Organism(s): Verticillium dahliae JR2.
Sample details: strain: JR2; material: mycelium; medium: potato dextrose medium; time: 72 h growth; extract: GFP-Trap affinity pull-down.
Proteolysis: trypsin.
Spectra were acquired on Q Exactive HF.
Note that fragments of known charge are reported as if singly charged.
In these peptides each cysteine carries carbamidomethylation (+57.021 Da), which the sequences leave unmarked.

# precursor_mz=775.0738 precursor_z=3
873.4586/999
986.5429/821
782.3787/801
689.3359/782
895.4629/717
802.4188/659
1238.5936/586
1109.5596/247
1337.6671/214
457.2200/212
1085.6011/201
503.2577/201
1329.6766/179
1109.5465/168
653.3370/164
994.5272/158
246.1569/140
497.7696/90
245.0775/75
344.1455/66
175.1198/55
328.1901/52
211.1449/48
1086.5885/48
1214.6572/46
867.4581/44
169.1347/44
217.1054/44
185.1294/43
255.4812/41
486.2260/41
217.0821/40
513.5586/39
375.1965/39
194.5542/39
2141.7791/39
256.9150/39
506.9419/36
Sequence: QRGDPVELVDEVIALWQEAR
Certainty: confident, 98%
Modified residues: none
Calculated monoisotopic mass: 2322.1968 Da
Precursor error: +1.2 ppm
Intensity explained: 92%
Cleavages seen: 15 of 19
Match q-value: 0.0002
Taxon: Verticillium dahliae
Observed mass: 2322.200 Da
Residues whose order the peaks leave open: Q1-D4, P5-V6
Identified fragments:
ion	m/z
y(1)	175.12
IA internal	185.13
DE-CO internal	217.08
DE internal	245.08
y(2)	246.16
VDE internal	344.15
y(3)	375.20
b(4)	457.22
y(4)-NH3	486.23
b(9)++	497.77
y(4)	503.26
b(6)	653.34
y(5)	689.34
b(7)	782.38
y(6)	802.42
y(7)	873.46
b(8)	895.46
y(8)	986.54
b(9)	994.53
y(9)	1085.60
b(10)	1109.56
y(10)	1214.66
b(11)	1238.59
y(11)	1329.68
b(12)	1337.67